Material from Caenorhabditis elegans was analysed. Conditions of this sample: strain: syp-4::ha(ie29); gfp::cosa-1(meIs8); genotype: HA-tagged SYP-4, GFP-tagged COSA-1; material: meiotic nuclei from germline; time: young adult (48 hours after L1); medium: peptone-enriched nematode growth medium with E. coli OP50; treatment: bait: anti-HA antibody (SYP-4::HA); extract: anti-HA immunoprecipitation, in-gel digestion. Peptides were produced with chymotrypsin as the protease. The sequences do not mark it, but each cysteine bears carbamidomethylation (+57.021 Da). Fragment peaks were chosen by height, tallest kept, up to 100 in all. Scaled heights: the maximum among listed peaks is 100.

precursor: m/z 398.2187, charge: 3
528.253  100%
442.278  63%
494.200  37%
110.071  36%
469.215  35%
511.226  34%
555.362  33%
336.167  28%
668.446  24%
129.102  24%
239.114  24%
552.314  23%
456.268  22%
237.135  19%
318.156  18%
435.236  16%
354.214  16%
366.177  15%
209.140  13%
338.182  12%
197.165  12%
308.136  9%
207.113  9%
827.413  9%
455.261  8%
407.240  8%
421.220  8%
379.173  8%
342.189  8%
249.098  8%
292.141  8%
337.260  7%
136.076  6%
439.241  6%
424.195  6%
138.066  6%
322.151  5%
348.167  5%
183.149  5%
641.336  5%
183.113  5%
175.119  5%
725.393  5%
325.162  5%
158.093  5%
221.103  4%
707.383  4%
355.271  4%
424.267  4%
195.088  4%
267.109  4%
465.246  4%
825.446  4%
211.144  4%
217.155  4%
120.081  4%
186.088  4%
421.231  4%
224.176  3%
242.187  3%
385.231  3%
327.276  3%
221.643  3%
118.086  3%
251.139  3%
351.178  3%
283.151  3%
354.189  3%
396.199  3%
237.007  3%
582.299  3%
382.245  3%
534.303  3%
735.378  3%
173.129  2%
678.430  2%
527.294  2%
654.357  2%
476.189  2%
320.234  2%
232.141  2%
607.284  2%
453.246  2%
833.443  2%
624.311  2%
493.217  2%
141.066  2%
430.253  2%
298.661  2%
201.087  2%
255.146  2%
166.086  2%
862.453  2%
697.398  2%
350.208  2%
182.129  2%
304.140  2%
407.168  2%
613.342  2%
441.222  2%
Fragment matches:
- y1 +V, 118.086
- y2 +V, 217.155
- y3 +H, 354.214
- y4 +T, 455.261
- y5 +P, 552.314
- b2 +NA, 186.088
- b3 +R, 342.189
- b5 +AD, 528.253
- b6 +L, 641.336
- y5-H2O, 534.303
- b3-NH3, 325.162
- b4-NH3, 396.199
- b5-NH3, 511.226
- b6-NH3, 624.311
- a2, 158.093
- a6, 613.342
- int. PTH-H2O, 318.156
- int. PTH, 336.167
- int. THV, 338.182
- int. PTHV, 435.236
- immonium H, 110.071
Potential peptides:
1. NARADLPTHVV - 99%
Chemical formula: C51H85N17O16; Calculated monoisotopic mass: 1191.6360 Da; Matched intensity: 36%; Bond coverage: 8 of 10; Observed mass: 1191.634 Da; Specificity: one end was not made by the enzyme